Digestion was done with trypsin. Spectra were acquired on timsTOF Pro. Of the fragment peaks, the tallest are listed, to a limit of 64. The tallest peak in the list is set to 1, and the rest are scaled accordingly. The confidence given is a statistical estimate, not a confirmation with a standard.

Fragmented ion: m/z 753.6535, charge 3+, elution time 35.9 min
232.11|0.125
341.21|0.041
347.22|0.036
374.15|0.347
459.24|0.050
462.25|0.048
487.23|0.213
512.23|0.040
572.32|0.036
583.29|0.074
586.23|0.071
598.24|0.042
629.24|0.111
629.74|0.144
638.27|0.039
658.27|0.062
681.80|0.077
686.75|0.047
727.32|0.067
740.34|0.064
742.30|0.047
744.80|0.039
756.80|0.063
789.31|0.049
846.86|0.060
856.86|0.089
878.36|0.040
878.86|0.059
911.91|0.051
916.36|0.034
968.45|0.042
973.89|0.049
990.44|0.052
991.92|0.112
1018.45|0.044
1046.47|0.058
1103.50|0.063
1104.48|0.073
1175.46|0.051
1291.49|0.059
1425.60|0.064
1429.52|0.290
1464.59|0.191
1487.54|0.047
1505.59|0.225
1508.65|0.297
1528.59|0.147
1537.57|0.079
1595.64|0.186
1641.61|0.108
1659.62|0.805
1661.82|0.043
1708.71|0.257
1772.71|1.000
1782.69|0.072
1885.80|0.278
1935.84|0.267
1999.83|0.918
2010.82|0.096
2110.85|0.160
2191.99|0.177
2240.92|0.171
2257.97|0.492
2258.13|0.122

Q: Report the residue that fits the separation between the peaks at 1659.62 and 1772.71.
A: Gap of 113.09 observed, consistent with residue mass 113.08 for leucine or isoleucine (L/I).

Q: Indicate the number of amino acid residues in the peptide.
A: 19 residues.

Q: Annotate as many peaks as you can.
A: y5 658.27, y7 916.36, y10^2 629.24, y11^2 686.75, y12 1429.52, y13 1528.59, y14 1659.62, y15 1772.71, y16 1885.80, y17 1999.83, b3 374.15, b4 487.23, y13-64 1464.59, y14-64 1595.64, y14-18 1641.61, y15-64 1708.71, y15-17^2 878.36, y17-64 1935.84, y17-17^2 991.92, b5-17 583.29, a2 232.11, a4 459.24, int(NII) 341.21, y10^2 13C 629.74, y15-17^2 13C 878.86

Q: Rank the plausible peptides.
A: C(+57.02)VNIIMVGDHGM(+15.99)EEAHC(+57.02)DR
Estimated probability: 99%

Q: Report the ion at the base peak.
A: m/z 1772.71 = y15; the last 15 residues (IMVGDHGMEEAHCDR), charge 1+.

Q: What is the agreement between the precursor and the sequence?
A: The computed m/z is 753.6518; the error is therefore +2.2 ppm.